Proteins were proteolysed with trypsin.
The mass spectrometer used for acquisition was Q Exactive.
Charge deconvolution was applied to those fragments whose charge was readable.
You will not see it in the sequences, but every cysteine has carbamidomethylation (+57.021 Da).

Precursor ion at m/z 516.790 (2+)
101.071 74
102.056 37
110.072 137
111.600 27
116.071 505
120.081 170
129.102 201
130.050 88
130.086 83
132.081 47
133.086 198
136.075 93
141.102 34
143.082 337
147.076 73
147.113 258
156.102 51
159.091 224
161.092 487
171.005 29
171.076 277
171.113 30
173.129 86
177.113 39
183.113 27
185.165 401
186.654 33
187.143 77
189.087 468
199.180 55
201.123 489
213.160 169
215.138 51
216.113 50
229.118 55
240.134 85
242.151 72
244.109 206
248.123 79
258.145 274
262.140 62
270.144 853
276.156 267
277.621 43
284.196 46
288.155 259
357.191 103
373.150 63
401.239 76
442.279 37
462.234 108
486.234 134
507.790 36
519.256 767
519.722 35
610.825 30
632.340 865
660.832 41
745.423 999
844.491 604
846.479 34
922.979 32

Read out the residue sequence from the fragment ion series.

With a charge of 2+, the precursor at m/z 516.790 amounts to 1031.565 Da as a neutral molecule.

The y series is read from the C-terminus and starts from water plus a proton (19.018):
y1 147.113: +128.095 = K
y2 276.156: +129.043 = E
y3 462.234: +186.078 = W
y4 519.256: +57.022 = G
y5 632.340: +113.084 = L/I
y6 745.423: +113.083 = L/I
y7 844.491: +99.068 = V
Last y ion to MH+: 188.08 = a gap consistent with G + M, or S + T

The b-ion series, read from the N-terminus, with a start of 1.007 (one proton):
b2 189.087: +188.080 = a gap consistent with G + M, or S + T
b3 288.155: +99.068 = V
b4 401.239: +113.084 = L/I

Partial sequence: {188.080}VLLGWEK. Any L could be I.

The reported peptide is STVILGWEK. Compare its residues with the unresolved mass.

- ST: calculated 188.080, observed 188.080
Whole peptide: calculated 1031.565 Da, measured 1031.565.

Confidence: high, 99%
Peak annotations: immonium E (102.056), y1-H2O (129.102), y1-NH3 (130.086), y1 (147.113), immonium W (159.091), a2 (161.092), b2-H2O (171.076), internal-LG (171.113), internal-TV-CO (173.129), internal-TV-H2O (183.113), internal-VI-CO (185.165), b2 (189.087), internal-TV (201.123), internal-VI (213.160), internal-GW-CO (216.113), internal-GW (244.109), y2-H2O (258.145), b3-H2O (270.144), y2 (276.156), internal-ILG (284.196), b3 (288.155), internal-LGW (357.191), internal-GWE (373.150), b4 (401.239), y3 (462.234), internal-LGWE (486.234), y4 (519.256), y5 (632.340), y6 (745.423), y7 (844.491)